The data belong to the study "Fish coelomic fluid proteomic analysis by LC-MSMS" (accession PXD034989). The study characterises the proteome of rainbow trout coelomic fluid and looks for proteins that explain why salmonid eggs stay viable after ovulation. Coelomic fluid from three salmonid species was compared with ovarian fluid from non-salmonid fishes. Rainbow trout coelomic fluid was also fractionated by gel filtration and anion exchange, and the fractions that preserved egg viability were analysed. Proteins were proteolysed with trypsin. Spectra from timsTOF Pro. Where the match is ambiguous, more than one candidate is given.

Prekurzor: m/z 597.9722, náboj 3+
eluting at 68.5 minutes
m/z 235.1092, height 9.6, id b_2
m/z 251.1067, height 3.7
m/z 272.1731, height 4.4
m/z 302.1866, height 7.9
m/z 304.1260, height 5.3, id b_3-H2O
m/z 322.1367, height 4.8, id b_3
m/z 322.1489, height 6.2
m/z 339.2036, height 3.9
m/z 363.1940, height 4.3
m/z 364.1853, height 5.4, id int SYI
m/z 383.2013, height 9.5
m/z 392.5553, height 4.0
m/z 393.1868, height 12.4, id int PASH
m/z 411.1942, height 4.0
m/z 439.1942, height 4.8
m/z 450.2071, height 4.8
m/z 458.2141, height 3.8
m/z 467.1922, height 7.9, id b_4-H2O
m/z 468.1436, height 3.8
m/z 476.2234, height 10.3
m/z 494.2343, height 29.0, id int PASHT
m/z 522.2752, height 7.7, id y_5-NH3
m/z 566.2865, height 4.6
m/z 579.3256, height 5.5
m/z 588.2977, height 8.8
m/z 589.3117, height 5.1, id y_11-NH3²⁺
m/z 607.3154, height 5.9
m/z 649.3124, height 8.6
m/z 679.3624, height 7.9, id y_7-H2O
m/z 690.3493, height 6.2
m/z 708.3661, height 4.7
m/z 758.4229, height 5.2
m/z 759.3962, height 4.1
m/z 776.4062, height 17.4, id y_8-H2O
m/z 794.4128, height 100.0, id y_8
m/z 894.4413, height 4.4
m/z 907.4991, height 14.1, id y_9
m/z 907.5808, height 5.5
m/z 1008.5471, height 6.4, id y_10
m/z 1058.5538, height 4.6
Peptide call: SFSYIWTLPASHTPGK, fairly confident, 90%
PTMs: none; Calculated monoisotopic mass: 1790.8992 Da; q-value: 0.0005; Residues the ladder does not order: S1-F2, Y4-W6, P9-K16